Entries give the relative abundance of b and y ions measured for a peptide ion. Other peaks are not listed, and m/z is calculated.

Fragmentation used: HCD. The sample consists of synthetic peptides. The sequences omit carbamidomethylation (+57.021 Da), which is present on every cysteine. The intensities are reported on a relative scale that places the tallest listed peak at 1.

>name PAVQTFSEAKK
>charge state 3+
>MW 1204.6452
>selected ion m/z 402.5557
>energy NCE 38
147.113(0.29) y1, 169.097(1.00) b2, 268.166(0.63) b3, 275.208(0.33) y2, 281.663(0.04) y5^2+, 346.245(0.36) y3, 396.224(0.40) b4, 475.287(0.11) y4,
497.272(0.13) b5, 562.320(0.65) y5, 709.388(0.11) y6, 810.436(0.05) y7

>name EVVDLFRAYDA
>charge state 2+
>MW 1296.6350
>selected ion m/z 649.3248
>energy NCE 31
205.082(0.14) y2, 229.118(0.44) b2, 443.214(0.09) b4, 595.283(0.20) y5, 742.352(0.55) y6, 855.436(0.47) y7, 930.504(0.08) b8, 970.463(1.00) y8,
1069.531(0.85) y9, 1093.568(0.07) b9

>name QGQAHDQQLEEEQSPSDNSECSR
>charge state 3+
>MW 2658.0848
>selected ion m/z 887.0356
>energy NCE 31
175.119(0.04) y1, 383.167(0.05) b7^2+, 422.182(0.08) y3, 447.197(0.09) b8^2+, 503.739(0.08) b9^2+, 522.242(0.04) b5, 526.209(0.50) y9^2+, 551.224(0.06) y4,
568.260(0.11) b10^2+, 569.725(0.11) y10^2+, 632.781(0.13) b11^2+, 637.269(0.04) b6, 638.256(0.09) y5, 697.303(0.07) b12^2+, 752.299(0.19) y6, 765.327(0.08) b7,
804.848(0.06) b14^2+, 867.326(0.10) y7, 893.386(0.10) b8, 954.358(0.14) y8, 1006.470(0.10) b9, 1051.411(1.00) y9, 1135.513(0.07) b10, 1138.443(0.41) y10,
1264.555(0.06) b11, 1266.501(0.10) y11, 1393.598(0.07) b12

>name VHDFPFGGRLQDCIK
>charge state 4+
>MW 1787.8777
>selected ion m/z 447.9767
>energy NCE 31
147.113(0.15) y1, 237.135(0.13) b2, 260.197(0.04) y2, 298.645(0.03) b5^2+, 352.162(0.33) b3, 420.228(0.10) y3, 430.892(0.01) y11^3+, 495.263(0.07) y8^2+,
499.230(0.61) b4, 523.774(1.00) y9^2+, 535.254(0.03) y4, 596.283(0.13) b5, 597.308(0.39) y10^2+, 645.835(0.02) y11^2+, 663.313(0.02) y5, 685.336(0.01) b12^2+,
776.397(0.03) y6, 1046.541(0.01) y9

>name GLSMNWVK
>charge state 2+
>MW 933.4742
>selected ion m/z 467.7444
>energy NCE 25
147.113(0.08) y1, 171.113(0.29) b2, 246.181(0.03) y2, 258.145(0.05) b3, 339.176(0.01) y5^2+, 382.692(0.08) y6^2+, 432.261(0.03) y3, 439.234(0.01) y7^2+,
546.303(0.14) y4, 677.344(0.13) y5, 689.308(0.01) b6, 764.376(1.00) y6, 788.376(0.01) b7

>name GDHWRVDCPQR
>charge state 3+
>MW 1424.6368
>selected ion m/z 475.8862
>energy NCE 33
173.056(0.04) b2, 175.119(0.18) y1, 200.619(0.02) y3^2+, 280.634(0.03) y4^2+, 310.115(0.15) b3, 326.651(0.07) b5^2+, 376.185(0.02) b6^2+, 400.230(0.22) y3,
433.699(0.14) b7^2+, 465.732(0.22) y7^2+, 513.714(0.05) b8^2+, 558.772(1.00) y8^2+, 560.261(0.39) y4, 627.301(0.29) y9^2+, 675.288(0.09) y5, 774.356(0.06) y6

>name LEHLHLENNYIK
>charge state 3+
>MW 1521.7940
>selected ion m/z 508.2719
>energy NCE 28
147.113(0.78) y1, 243.134(0.41) b2, 315.672(0.12) b5^2+, 372.214(0.15) b6^2+, 380.193(0.13) b3, 447.240(0.14) y7^2+, 550.778(0.54) b9^2+, 572.311(0.28) y9^2+,
630.336(0.30) b5, 632.309(0.54) b10^2+, 640.841(1.00) y10^2+, 651.346(0.14) y5, 705.362(0.66) y11^2+, 780.389(0.28) y6, 1030.532(0.23) y8

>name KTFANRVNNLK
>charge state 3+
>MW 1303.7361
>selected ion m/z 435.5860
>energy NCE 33
147.113(0.57) y1, 230.150(0.04) b2, 260.197(0.18) y2, 359.703(0.01) b6^2+, 372.230(0.01) y6^2+, 374.240(0.07) y3, 377.218(0.01) b3, 429.251(0.06) y7^2+,
448.255(0.01) b4, 464.770(0.26) y8^2+, 466.259(0.09) b8^2+, 488.283(0.09) y4, 523.281(0.16) b9^2+, 538.304(0.65) y9^2+, 562.298(0.03) b5, 579.823(0.11) b10^2+,
587.351(0.06) y5, 588.828(1.00) y10^2+, 743.452(0.02) y6, 857.495(0.08) y7, 928.532(0.24) y8, 931.511(0.02) b8, 1045.554(0.03) b9, 1075.601(0.02) y9

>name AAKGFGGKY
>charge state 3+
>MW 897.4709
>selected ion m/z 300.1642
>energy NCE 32
143.081(0.21) b2, 182.081(0.84) y1, 310.176(0.91) y2, 328.198(0.14) b4, 367.198(0.51) y3, 378.706(0.19) y7^2+, 424.219(0.94) y4, 571.287(0.22) y5,
628.309(1.00) y6, 756.404(0.08) y7